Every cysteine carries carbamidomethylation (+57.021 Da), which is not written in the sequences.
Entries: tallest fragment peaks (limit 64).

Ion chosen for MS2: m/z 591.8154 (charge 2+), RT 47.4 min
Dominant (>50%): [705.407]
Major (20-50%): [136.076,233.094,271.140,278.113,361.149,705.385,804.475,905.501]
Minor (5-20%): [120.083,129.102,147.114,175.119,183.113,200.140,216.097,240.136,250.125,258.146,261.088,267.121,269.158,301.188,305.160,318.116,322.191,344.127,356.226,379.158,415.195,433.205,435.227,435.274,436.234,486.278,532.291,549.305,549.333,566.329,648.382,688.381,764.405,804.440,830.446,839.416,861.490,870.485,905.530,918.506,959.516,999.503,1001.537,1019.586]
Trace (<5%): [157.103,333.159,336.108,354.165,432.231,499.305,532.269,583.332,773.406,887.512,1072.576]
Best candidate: YNTVGVNIFR
ID confidence: 99%
Modified residues: none; Chemical formula: C54H83N15O15; Monoisotopic mass: 1181.6193 Da; Backbone bonds with an ion: 8 of 9; Source protein: UDP-glucose:glycoprotein glucosyltransferase 1 (Uggt2, E9Q4X2); Location: 834-843; Protein's organism: Mus musculus
Annotated peaks: 705.407 -> y6 | 136.076 -> Y immonium | 804.475 -> y7 | 278.113 -> b2 | 361.149 -> b3-H2O | 271.140 -> internal GVN | 648.382 -> y5 | 905.530 -> y8 | 549.305 -> y4 | 305.160 -> y2-NH3 | 175.119 -> y1 | 261.088 -> b2-NH3 | 1001.537 -> y9-H2O | 532.291 -> y4-NH3 | 322.191 -> y2 | 379.158 -> b3 | 120.083 -> F immonium | 216.097 -> internal NT | 688.381 -> y6-NH3 | 258.146 -> internal TVG | 240.136 -> internal TVG-H2O | 435.274 -> y3 | 887.512 -> y8-H2O

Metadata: The sample was taken from Mus musculus. Testis lysates immunoprecipitated with anti-GFP mAb magnetic beads; SDS elution, TCA precipitation, reduction/alkylation, trypsin digestion; nanoLC C18 90 min gradient on TripleTOF 5600, IDA mode. The digesting enzyme was trypsin. Analysis was carried out on TripleTOF 5600.